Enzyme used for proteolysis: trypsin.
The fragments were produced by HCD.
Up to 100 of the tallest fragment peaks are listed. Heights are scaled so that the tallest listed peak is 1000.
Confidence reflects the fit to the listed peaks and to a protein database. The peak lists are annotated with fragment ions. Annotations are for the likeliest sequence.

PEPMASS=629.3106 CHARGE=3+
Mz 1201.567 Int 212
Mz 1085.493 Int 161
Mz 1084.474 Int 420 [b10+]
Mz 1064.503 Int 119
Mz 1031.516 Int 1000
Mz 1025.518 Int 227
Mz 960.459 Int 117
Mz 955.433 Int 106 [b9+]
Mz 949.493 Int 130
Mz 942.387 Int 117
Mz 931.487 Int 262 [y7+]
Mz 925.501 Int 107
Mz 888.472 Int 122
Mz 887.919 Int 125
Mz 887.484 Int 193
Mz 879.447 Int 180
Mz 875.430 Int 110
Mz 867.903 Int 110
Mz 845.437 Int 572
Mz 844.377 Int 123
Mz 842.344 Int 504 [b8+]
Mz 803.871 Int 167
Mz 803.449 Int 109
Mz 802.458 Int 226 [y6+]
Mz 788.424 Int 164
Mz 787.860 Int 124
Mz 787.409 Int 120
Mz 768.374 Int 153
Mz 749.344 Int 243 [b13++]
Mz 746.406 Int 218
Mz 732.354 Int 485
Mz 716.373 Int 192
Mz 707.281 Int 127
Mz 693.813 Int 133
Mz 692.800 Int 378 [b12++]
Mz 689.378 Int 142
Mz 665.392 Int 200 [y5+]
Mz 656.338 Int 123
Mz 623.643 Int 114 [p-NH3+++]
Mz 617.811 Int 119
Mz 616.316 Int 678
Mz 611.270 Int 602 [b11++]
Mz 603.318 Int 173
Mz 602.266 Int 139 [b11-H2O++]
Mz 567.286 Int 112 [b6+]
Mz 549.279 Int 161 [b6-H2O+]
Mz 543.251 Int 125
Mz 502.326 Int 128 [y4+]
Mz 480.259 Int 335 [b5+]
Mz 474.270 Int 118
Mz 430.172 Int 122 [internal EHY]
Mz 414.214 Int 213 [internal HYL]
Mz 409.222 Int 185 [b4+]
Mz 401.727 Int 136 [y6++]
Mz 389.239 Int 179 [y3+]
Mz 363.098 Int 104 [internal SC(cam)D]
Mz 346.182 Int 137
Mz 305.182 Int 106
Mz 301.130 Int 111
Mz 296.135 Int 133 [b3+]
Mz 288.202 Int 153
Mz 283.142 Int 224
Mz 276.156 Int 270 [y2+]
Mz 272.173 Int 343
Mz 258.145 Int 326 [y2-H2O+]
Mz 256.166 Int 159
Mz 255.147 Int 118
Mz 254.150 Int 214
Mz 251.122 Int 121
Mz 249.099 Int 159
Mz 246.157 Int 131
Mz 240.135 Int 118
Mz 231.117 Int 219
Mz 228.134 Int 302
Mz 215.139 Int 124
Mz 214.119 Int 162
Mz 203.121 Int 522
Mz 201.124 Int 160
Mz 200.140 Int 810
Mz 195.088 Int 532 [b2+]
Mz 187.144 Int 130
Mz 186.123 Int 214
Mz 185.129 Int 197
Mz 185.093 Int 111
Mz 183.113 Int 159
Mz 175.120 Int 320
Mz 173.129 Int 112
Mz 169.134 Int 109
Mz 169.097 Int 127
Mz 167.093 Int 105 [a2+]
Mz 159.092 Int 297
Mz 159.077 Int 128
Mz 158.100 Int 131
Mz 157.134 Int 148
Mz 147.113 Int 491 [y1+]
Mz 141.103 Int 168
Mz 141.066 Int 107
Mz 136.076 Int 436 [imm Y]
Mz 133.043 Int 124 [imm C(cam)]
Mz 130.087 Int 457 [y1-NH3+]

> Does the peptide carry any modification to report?
Yes. Modification entry: carbamidomethylation on C7.

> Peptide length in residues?
Peptide length = 16 residues.

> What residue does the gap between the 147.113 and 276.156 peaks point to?
The residue mass of glutamate (E) is 129.043, which matches the gap of 129.043.

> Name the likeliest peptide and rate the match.
HGTLASC(cam)DIEHYLLEK
Conf.: 0.99
Competing matches: -

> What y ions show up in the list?
y1, y2, y3, y4, y5, y6 and y7.

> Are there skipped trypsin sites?
None present.